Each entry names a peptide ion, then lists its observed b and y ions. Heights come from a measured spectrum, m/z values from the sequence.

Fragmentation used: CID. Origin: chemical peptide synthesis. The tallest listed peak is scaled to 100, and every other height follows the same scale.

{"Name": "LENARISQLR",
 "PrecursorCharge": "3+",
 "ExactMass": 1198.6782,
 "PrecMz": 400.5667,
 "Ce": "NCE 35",
 "mass_to_charge": [175.119, 208.634, 243.134, 252.150, 288.203, 292.661, 308.692, 349.203, 357.177, 386.743, 392.719, 416.262, 422.262, 428.214, 456.749, 479.283, 503.294, 513.291, 543.804, 584.315, 616.378, 697.399, 784.431, 843.516, 912.490],
 "RelativeIntensity": [1, 1, 11, 1, 1, 1, 1, 1, 1, 1, 2, 3, 5, 1, 1, 100, 1, 1, 34, 1, 1, 1, 1, 1, 1],
 "ann": ["y1", "y3++", "b2", "y4++", "y2", "b5++", "y5++", "b6++", "b3", "y6++", "b7++", "y3", "y7++", "b4", "b8++", "y8++", "y4", "b9++", "y9++", "b5", "y5", "b6", "b7", "y7", "b8"]}

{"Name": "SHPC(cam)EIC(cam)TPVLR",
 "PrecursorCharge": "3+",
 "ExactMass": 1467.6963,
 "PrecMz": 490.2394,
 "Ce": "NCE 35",
 "mass_to_charge": [161.579, 175.119, 225.098, 242.666, 288.203, 293.190, 306.116, 322.151, 362.658, 373.205, 387.271, 429.747, 442.673, 482.182, 484.324, 494.268, 541.723, 574.284, 585.372, 591.258, 611.224, 647.800, 691.339, 724.308, 745.403, 884.339, 985.387],
 "RelativeIntensity": [1, 5, 5, 13, 4, 7, 1, 2, 23, 11, 4, 7, 37, 5, 100, 1, 1, 1, 25, 22, 6, 6, 1, 7, 15, 2, 4],
 "ann": ["b3++", "y1", "b2", "y4++", "y2", "y5++", "b5++", "b3", "b6++", "y6++", "y3", "y7++", "b7++", "b4", "y4", "y8++", "b9++", "y9++", "y5", "b10++", "b5", "b11++", "y11++", "b6", "y6", "b7", "b8"]}

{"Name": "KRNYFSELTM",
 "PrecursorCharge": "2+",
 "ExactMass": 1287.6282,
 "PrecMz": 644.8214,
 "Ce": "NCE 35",
 "mass_to_charge": [251.106, 285.203, 355.193, 364.190, 399.246, 463.230, 493.233, 519.772, 562.310, 570.296, 580.265, 709.378, 727.333, 796.410, 890.396, 925.453, 1004.439, 1038.537, 1139.584, 1160.541],
 "RelativeIntensity": [25, 4, 1, 6, 6, 13, 4, 61, 18, 100, 14, 30, 2, 9, 2, 38, 1, 59, 4, 4],
 "ann": ["y2", "b2", "b5++", "y3", "b3", "b7++", "y4", "b8++", "b4", "b9++", "y5", "b5", "y6", "b6", "y7", "b7", "y8", "b8", "b9", "y9"]}

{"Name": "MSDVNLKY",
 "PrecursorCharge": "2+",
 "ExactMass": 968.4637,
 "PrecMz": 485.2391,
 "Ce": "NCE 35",
 "mass_to_charge": [182.081, 219.080, 269.155, 310.176, 334.107, 376.203, 394.702, 419.719, 423.260, 433.175, 537.303, 547.218, 636.372, 660.302, 751.398, 788.397, 838.430],
 "RelativeIntensity": [100, 11, 19, 12, 8, 10, 55, 5, 7, 29, 28, 3, 13, 15, 32, 97, 31],
 "ann": ["y1", "b2", "y4++", "y2", "b3", "y6++", "b7++", "y7++", "y3", "b4", "y4", "b5", "y5", "b6", "y6", "b7", "y7"]}

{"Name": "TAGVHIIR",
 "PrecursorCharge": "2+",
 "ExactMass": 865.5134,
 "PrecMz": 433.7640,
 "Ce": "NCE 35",
 "mass_to_charge": [173.092, 175.119, 230.114, 269.677, 288.203, 290.166, 319.211, 329.182, 347.722, 383.240, 401.287, 466.241, 538.346, 579.325, 637.414, 692.409, 694.436, 765.473],
 "RelativeIntensity": [13, 7, 17, 21, 11, 1, 4, 12, 100, 24, 19, 7, 78, 8, 5, 6, 50, 1],
 "ann": ["b2", "y1", "b3", "y4++", "y2", "b6++", "y5++", "b4", "y6++", "y7++", "y3", "b5", "y4", "b6", "y5", "b7", "y6", "y7"]}

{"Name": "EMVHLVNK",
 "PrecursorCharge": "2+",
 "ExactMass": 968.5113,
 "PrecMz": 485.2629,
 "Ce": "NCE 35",
 "mass_to_charge": [147.113, 237.158, 249.112, 261.090, 261.156, 305.655, 305.687, 355.189, 355.221, 360.159, 360.224, 412.210, 420.742, 473.308, 497.218, 610.302, 610.367, 709.370, 709.436, 823.413, 840.476],
 "RelativeIntensity": [9, 27, 1, 62, 62, 43, 43, 41, 41, 47, 47, 16, 30, 53, 8, 100, 100, 76, 76, 26, 2],
 "ann": ["y1", "y4++", "b4++", "b2", "y2", "b5++", "y5++", "b6++", "y6++", "b3", "y3", "b7++", "y7++", "y4", "b4", "b5", "y5", "b6", "y6", "b7", "y7"]}

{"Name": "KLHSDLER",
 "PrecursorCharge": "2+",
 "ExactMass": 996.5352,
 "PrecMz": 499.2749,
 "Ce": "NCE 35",
 "mass_to_charge": [175.119, 242.186, 291.156, 304.162, 310.156, 347.698, 378.685, 412.219, 417.246, 435.227, 466.277, 532.273, 581.304, 619.305, 694.388, 756.363, 823.431, 869.448],
 "RelativeIntensity": [9, 8, 1, 2, 1, 1, 100, 1, 33, 52, 7, 8, 16, 45, 4, 59, 13, 27],
 "ann": ["y1", "b2", "b5++", "y2", "y5++", "b6++", "y6++", "b7++", "y3", "y7++", "b4", "y4", "b5", "y5", "b6", "y6", "b7", "y7"]}

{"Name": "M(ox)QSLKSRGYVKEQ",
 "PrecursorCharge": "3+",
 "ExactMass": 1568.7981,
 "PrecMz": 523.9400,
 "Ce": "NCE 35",
 "mass_to_charge": [147.076, 252.145, 276.101, 276.119, 333.676, 346.176, 362.187, 363.133, 404.214, 424.226, 440.238, 452.737, 476.217, 483.754, 547.801, 583.803, 604.312, 604.343, 647.850, 647.859, 666.346, 691.344, 712.372, 723.367, 847.445, 879.468, 904.467, 966.500, 1067.530, 1094.595, 1166.599],
 "RelativeIntensity": [1, 1, 13, 13, 1, 1, 1, 3, 5, 7, 3, 2, 9, 30, 21, 13, 22, 22, 100, 100, 3, 3, 30, 6, 1, 1, 1, 1, 1, 1, 1],
 "ann": ["y1", "y4++", "b2", "y2", "y5++", "b6++", "y6++", "b3", "y3", "b7++", "y7++", "b8++", "b4", "y8++", "y9++", "b10++", "b5", "y10++", "b11++", "y11++", "y5", "b6", "b12++", "y6", "b7", "y7", "b8", "y8", "b9", "y9", "b10"]}

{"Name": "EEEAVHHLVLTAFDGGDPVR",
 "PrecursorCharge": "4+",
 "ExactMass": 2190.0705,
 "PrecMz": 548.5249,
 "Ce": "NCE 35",
 "mass_to_charge": [175.119, 186.124, 243.637, 259.092, 272.148, 274.187, 278.124, 300.659, 348.153, 358.172, 371.240, 386.536, 420.219, 431.706, 443.898, 459.172, 467.225, 473.225, 486.267, 492.921, 522.759, 543.289, 545.286, 550.270, 558.241, 574.291, 578.309, 579.301, 600.310, 601.988, 629.825, 639.971, 645.002, 665.344, 672.994, 680.367, 695.299, 715.337, 738.878, 748.896, 796.391, 817.426, 824.902, 832.358, 853.413, 862.405, 866.960, 902.479, 910.926, 933.442, 945.442, 959.453, 1031.521, 1034.490, 1044.511, 1157.595, 1258.643, 1329.680],
 "RelativeIntensity": [3, 16, 3, 1, 1, 4, 1, 12, 1, 14, 100, 1, 1, 7, 1, 1, 5, 1, 23, 4, 3, 5, 1, 1, 1, 1, 1, 4, 18, 80, 2, 2, 1, 63, 1, 1, 1, 11, 47, 1, 36, 1, 5, 1, 3, 1, 1, 31, 10, 1, 1, 1, 1, 1, 1, 1, 1, 1],
 "ann": ["y1", "y3++", "y4++", "b2", "y5++", "y2", "b7+++", "y6++", "b6++", "y7++", "y3", "b10+++", "b11+++", "y8++", "b12+++", "b4", "y9++", "b8++", "y4", "b13+++", "b9++", "y5", "y15+++", "b15+++", "b5", "y11++", "y16+++", "b10++", "y6", "y17+++", "b11++", "b18+++", "y18+++", "b12++", "b19+++", "y13++", "b6", "y7", "b13++", "y14++", "b14++", "y15++", "b15++", "b7", "b16++", "y8", "y16++", "y17++", "b17++", "y9", "b8", "b18++", "y19++", "y10", "b9", "b10", "b11", "b12"]}

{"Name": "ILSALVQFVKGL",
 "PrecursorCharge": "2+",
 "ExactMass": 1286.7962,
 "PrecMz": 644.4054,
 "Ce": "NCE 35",
 "mass_to_charge": [189.123, 227.175, 314.207, 317.218, 346.211, 385.245, 416.287, 452.287, 498.329, 531.321, 550.347, 563.355, 578.858, 587.863, 597.397, 691.414, 725.456, 790.482, 872.524, 903.566, 971.592, 974.603, 1061.635, 1099.687, 1156.709, 1174.719],
 "RelativeIntensity": [6, 18, 12, 63, 2, 29, 23, 5, 42, 62, 21, 55, 67, 67, 56, 60, 19, 100, 22, 72, 100, 25, 90, 21, 9, 4],
 "ann": ["y2", "b2", "b3", "y3", "y6++", "b4", "y4", "y8++", "b5", "y10++", "b10++", "y5", "b11++", "y11++", "b6", "y6", "b7", "y7", "b8", "y8", "b9", "y9", "y10", "b10", "b11", "y11"]}

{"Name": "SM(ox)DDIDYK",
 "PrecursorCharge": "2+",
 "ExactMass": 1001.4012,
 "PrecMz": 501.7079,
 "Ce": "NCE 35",
 "mass_to_charge": [147.113, 235.075, 310.176, 350.102, 425.203, 458.192, 465.129, 538.287, 578.213, 653.314, 693.240, 768.341, 856.303, 915.376],
 "RelativeIntensity": [2, 18, 79, 6, 14, 10, 11, 10, 9, 11, 65, 100, 5, 2],
 "ann": ["y1", "b2", "y2", "b3", "y3", "y7++", "b4", "y4", "b5", "y5", "b6", "y6", "b7", "y7"]}

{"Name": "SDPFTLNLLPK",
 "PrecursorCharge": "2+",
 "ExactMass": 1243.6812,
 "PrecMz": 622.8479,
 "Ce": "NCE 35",
 "mass_to_charge": [203.066, 244.166, 300.119, 349.234, 357.250, 447.187, 470.334, 473.292, 521.818, 548.235, 579.332, 584.377, 661.319, 697.461, 775.362, 798.508, 888.446, 945.577, 1001.530, 1042.630, 1098.583, 1157.656],
 "RelativeIntensity": [1, 6, 1, 1, 3, 2, 1, 1, 100, 3, 2, 5, 3, 4, 1, 5, 3, 2, 10, 2, 1, 1],
 "ann": ["b2", "y2", "b3", "y6++", "y3", "b4", "y4", "y8++", "y9++", "b5", "y10++", "y5", "b6", "y6", "b7", "y7", "b8", "y8", "b9", "y9", "b10", "y10"]}

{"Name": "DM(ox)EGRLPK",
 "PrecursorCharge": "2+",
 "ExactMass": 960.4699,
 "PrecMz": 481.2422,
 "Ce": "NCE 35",
 "mass_to_charge": [147.113, 244.166, 257.179, 263.070, 303.121, 350.211, 357.250, 359.663, 392.112, 408.189, 423.729, 449.134, 513.351, 570.372, 605.235, 699.415, 718.319, 815.372, 846.450],
 "RelativeIntensity": [4, 10, 2, 6, 1, 2, 5, 3, 15, 9, 49, 100, 1, 14, 4, 37, 15, 7, 1],
 "ann": ["y1", "y2", "y4++", "b2", "b5++", "y6++", "y3", "b6++", "b3", "b7++", "y7++", "b4", "y4", "y5", "b5", "y6", "b6", "b7", "y7"]}